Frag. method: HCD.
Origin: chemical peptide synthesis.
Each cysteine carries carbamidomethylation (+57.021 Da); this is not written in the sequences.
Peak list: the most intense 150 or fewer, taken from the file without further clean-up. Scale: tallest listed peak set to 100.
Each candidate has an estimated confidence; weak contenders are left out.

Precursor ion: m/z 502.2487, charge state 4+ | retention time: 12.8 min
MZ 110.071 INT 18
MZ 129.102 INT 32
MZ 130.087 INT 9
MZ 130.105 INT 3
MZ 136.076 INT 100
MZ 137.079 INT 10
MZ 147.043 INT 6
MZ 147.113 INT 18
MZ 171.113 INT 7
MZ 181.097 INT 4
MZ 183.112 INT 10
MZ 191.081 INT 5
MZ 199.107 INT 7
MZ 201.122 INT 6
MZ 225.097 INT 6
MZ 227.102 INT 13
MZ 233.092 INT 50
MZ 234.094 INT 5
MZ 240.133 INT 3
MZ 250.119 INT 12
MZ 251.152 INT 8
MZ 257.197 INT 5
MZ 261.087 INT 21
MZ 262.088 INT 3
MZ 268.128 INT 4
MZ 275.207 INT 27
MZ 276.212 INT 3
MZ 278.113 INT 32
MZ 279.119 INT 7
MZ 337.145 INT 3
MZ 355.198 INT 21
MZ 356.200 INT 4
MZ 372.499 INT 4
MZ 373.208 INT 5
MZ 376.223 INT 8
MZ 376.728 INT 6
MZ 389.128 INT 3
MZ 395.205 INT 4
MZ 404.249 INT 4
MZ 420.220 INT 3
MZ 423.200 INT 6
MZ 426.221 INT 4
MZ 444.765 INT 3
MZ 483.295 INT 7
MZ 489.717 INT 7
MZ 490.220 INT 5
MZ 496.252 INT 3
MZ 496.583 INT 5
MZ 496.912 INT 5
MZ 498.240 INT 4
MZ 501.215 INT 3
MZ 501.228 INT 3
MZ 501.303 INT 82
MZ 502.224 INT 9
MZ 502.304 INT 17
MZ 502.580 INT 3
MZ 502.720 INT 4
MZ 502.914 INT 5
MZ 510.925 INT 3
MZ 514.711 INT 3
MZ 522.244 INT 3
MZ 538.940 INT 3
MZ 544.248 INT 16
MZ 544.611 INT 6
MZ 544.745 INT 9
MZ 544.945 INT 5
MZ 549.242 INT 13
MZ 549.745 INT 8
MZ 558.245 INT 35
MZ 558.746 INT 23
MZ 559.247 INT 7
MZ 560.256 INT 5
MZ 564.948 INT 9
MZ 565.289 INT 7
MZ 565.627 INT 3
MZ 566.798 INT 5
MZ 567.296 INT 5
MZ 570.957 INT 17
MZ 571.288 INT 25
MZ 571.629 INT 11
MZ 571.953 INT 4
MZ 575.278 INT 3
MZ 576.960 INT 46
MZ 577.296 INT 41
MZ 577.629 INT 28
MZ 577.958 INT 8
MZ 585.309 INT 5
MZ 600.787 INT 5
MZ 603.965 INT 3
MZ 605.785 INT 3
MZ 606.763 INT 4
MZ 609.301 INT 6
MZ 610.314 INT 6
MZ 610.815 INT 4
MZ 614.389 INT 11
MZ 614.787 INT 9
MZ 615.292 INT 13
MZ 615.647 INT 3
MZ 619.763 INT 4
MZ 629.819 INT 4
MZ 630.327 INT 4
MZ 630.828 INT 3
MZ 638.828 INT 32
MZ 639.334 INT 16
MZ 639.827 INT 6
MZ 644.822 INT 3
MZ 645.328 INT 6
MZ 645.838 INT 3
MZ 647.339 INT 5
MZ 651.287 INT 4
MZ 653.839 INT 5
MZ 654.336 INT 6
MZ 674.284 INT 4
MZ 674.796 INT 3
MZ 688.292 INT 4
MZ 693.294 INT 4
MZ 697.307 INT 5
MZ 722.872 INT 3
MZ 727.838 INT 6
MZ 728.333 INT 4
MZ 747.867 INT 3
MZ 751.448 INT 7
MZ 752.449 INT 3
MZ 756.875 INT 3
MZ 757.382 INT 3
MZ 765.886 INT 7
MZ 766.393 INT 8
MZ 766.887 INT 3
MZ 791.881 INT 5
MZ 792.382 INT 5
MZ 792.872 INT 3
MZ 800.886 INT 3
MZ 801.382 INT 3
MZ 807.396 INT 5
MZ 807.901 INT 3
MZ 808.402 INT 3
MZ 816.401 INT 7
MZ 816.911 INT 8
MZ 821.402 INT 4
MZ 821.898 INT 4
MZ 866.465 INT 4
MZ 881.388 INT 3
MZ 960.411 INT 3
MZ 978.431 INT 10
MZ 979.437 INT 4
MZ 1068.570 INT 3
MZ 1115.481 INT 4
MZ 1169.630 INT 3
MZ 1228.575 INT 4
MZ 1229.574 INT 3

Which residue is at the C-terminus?
Lysine (K).

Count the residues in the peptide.
A total of 17 residues.

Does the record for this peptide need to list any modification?
The answer is no.

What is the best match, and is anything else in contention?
{"YNPTSHHTTTDHIPEKK": "high, 99%"}

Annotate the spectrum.
147.113: y1 | 275.207: y2 | 404.249: y3 | 251.152: y4++ | 614.389: y5 | 751.448: y6 | 376.223: y6++ | 866.465: y7 | 1068.570: y9 | 1169.630: y10 | 585.309: y10++ | 653.839: y11++ | 765.886: y13++ | 510.925: y13+++ | 816.401: y14++ | 544.611: y14+++ | 576.960: y15+++ | 278.113: b2 | 129.102: y1-H2O | 130.087: y1-NH3 | 257.197: y2-H2O | 483.295: y4-H2O | 645.328: y11-NH3++ | 756.875: y13-H2O++ | 807.396: y14-H2O++ | 261.087: b2-NH3 | 619.763: b11-NH3++ | 688.292: b12-NH3++ | 792.872: b14-H2O++ | 250.119: a2 | 171.113: int PT-CO | 181.097: int PT-H2O | 199.107: int PT | 225.097: int SH | 227.102: int PE | 355.198: int PEK | 423.200: int PTSH | 560.256: int PTSHH | 110.071: H immonium | 136.076: Y immonium | 130.105: y1-H2O iso1 | 137.079: Y immonium iso1 | 262.088: b2-NH3 iso1 | 276.212: y2 iso1 | 279.119: b2 iso1 | 356.200: int PEK iso1 | 376.728: y6++ iso1 | 544.945: y14+++ iso1 | 577.296: y15+++ iso1 | 577.629: y15+++ iso2 | 577.958: y15+++ iso3 | 654.336: y11++ iso1 | 752.449: y6 iso1 | 757.382: y13-H2O++ iso1 | 766.393: y13++ iso1 | 807.901: y14-H2O++ iso1 | 808.402: y14-H2O++ iso2